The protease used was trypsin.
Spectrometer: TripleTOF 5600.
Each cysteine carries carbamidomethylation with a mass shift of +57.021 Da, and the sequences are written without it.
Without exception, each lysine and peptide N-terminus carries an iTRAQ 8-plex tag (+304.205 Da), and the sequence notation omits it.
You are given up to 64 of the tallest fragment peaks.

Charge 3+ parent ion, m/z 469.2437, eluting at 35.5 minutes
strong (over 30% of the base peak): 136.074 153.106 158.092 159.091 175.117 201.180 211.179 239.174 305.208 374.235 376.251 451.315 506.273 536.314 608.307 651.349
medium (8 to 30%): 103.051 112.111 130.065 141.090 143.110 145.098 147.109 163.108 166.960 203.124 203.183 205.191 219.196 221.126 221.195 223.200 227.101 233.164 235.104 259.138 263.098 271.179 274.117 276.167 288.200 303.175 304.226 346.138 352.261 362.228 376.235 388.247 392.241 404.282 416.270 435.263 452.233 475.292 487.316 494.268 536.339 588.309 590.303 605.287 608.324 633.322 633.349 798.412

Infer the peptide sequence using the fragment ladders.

In neutral form, the 3+ precursor at m/z 469.2437 has a mass of 1404.709 Da.

y ions, from the C-terminus, starting at water plus a proton (19.018):
y1 175.117: +156.099 = R
y2 288.200: +113.083 = L/I
y3 435.263: +147.063 = F
y4 536.314: +101.051 = T
y5 651.349: +115.035 = D
y6 798.412: +147.063 = F
Between the last y ion and the whole peptide (MH+): 607.30 = a gap, left open

b-ion ladder, read starting at the N-terminus, from a single proton (1.007):
b1 392.241: +391.234 = S with the terminal +304.21
b3 608.324: +216.083 = maybe D + T, or E + S; order not shown

Result: S[216.083 Da]FDTFLR, incomplete where a mass is shown. Each L may be isoleucine.

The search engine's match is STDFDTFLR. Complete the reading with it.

The gap of 216.083 is TD, calculated 216.075.
Calculated mass 1404.719 Da; observed 1404.709 Da.

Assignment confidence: confident
Peak annotations: 158.092 is y1-17 | 175.117 is y1 | 271.179 is y2-17 | 288.200 is y2 | 305.208 is intact tag | 392.241 is b1 | 435.263 is y3 | 536.314 is y4 | 590.303 is b3-18 | 608.324 is b3 | 633.322 is y5-18 | 651.349 is y5 | 798.412 is y6